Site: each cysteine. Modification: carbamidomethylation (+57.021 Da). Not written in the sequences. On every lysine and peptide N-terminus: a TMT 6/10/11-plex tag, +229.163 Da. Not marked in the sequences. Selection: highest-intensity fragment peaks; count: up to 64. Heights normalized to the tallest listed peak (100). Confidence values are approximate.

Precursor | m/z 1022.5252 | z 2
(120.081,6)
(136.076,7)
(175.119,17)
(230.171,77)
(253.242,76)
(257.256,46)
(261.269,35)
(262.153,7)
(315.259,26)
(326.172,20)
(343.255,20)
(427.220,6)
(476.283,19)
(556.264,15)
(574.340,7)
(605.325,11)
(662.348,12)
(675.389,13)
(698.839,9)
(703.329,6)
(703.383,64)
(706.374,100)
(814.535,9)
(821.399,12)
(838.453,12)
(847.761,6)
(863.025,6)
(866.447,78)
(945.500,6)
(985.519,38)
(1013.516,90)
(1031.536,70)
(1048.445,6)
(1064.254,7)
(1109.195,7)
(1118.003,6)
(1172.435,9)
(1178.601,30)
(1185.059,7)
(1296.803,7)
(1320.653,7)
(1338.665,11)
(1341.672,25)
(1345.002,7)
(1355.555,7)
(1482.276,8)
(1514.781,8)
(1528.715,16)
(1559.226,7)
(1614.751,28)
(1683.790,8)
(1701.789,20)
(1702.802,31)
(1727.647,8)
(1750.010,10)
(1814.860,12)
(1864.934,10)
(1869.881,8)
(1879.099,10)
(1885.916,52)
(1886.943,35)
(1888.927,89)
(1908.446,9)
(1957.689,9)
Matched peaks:
175.119  y1
262.153  y2
476.283  y4
605.325  y5
706.374  y6
821.399  y7
1031.536  y9
1178.601  y10
1341.672  y11
1614.751  y14
1701.789  y15
343.255  b1
574.340  b4
703.383  b5
866.447  b6
1013.516  b7
1683.790  y15-H2O
315.259  a1
675.389  a5
838.453  a6
985.519  a7
326.172  int. PID
427.220  int. PIDT
556.264  int. PIDTE
120.081  imm. F
136.076  imm. Y
230.171  tag ion
1702.802  y15 isotope
Possible identities:
  LSSGEYFPIDTEITSR, probability 99%
Modified residues: only the fixed ones
Elemental formula: C88[13C]4H143N20[15N]O31
Calculated mass: 2043.0363 Da
Bond coverage: 12 of 15
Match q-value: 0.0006
Order not shown by the fragments: S3-G4, P8-I9, I13-T14

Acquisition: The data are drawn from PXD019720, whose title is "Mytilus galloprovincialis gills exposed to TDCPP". Species sampled: Mytilus galloprovincialis. The sample: run type: fraction series; material: gills; mixed conditions: control, solvent control (acetone) and TDCPP 10 µg/L at 7 and 28 days; extract: high pH reversed-phase peptide fraction; fraction: fraction 3. Cleavage enzyme: trypsin. MS used: LTQ Orbitrap Elite.